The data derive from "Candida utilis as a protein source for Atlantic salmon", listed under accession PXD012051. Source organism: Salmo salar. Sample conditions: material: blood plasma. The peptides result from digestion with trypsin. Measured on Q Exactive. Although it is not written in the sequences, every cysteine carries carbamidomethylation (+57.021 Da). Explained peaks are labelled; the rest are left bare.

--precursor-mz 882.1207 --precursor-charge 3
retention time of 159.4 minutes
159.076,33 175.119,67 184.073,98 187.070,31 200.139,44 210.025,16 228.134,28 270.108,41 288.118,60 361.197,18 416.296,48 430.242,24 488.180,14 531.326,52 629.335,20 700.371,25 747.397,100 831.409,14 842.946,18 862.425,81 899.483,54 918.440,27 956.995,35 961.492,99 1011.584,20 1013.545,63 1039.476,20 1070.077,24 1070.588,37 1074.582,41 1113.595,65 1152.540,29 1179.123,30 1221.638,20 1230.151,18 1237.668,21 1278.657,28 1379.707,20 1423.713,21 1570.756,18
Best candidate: not identified